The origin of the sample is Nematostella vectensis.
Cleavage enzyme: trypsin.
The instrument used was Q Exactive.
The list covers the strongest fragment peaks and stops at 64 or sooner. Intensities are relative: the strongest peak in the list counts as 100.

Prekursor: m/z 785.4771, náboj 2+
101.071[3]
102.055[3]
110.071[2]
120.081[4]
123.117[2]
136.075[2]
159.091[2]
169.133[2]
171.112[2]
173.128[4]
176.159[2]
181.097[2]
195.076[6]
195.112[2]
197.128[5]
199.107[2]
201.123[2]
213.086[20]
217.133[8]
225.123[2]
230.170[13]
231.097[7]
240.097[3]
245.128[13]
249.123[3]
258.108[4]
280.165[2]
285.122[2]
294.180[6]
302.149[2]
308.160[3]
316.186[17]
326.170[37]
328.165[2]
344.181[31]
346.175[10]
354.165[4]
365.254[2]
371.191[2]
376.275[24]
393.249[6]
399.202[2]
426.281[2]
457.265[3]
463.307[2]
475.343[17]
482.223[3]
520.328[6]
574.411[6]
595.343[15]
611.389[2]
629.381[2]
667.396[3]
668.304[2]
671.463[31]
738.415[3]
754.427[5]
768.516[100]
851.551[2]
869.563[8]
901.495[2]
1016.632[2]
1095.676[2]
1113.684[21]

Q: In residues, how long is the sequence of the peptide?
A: 12 residues in total.

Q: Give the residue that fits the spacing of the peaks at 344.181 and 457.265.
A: The residue mass of leucine or isoleucine (L/I) is 113.084, which matches the gap of 113.084.

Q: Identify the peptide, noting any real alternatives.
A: [Acetyl]-TSLLPFTPPVVK[TMT6plex]
Confidence: 99%

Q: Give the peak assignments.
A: y1+ = 376.275, y2+ = 475.343, y3+ = 574.411, y4+ = 671.463, y5+ = 768.516, y6+ = 869.563, y7+ = 1016.632, y8+ = 1113.684, b2+ = 231.097, b3+ = 344.181, b4+ = 457.265, y6-H2O+ = 851.551, y6-H2O++ = 426.281, y8-H2O+ = 1095.676, b2-H2O+ = 213.086, b3-H2O+ = 326.170, a3+ = 316.186, int PV-CO = 169.133, int TP-CO = 171.112, int SL-CO = 173.128, int TP-H2O = 181.097, int PP = 195.112, int PV = 197.128, int TP = 199.107, int SL = 201.123, int PF-CO = 217.133, int PF = 245.128, int FT = 249.123, int PPV = 294.180, int PFT-H2O = 328.165, int PFT = 346.175, int PPVV = 393.249, immonium F = 120.081, cleaved tag = 230.170

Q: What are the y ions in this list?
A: y1, y2, y3, y4, y5, y6, y7 and y8.

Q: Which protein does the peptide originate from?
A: Mothers against decapentaplegic homolog (NEMVEDRAFT_v1g168041, A7S9L0), residues 2 to 13.